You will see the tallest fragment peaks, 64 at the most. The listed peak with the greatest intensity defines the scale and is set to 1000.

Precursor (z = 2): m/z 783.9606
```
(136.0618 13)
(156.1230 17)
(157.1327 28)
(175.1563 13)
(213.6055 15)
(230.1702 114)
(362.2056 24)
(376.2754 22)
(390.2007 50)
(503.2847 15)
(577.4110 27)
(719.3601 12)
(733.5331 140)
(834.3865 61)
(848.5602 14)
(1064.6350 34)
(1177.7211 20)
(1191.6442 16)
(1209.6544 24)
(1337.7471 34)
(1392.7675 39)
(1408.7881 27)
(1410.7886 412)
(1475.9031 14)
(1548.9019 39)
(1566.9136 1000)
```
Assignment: (tmt)-C(cam)LSEDK(tmt)K(tmt)
How sure: 0.99
Other contenders: none
PTMs: a TMT 6/10/11-plex tag on the N-terminus, carbamidomethylation on C1, a TMT 6/10/11-plex tag on K6 and a TMT 6/10/11-plex tag on K7
Formula: C59[13C]12H122N13[15N]3O20S
Precursor mass error: +0.7 ppm
Backbone bonds with an ion: 5 of 6
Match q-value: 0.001
Protein match: Cofilin-1 (CFL1, P23528)
Location: 39-45
Protein's organism: Homo sapiens
Neutral mass: 1565.907 Da
Peptide ends: one end was not made by the enzyme
Order taken from the database: S3-E4
Fragment assignments: 376.2754 [y(1)] | 733.5331 [y(2)] | 848.5602 [y(3)] | 1064.6350 [y(5)] | 1177.7211 [y(6)] | 390.2007 [b(1)] | 503.2847 [b(2)] | 719.3601 [b(4)] | 834.3865 [b(5)] | 1191.6442 [b(6)] | 362.2056 [a(1)] | 1566.9136 [parent] | 230.1702 [whole tag]

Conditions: In terms of species, the sample is from Homo sapiens. Sample details: material: esophageal biopsy; multiplexed: Barrett's esophagus, paired adjacent normal and non-Barrett's control biopsies. Digestion enzyme: trypsin. Which instrument? Q Exactive HF-X. Where isotope peaks gave a fragment's charge, it was converted to its singly charged m/z.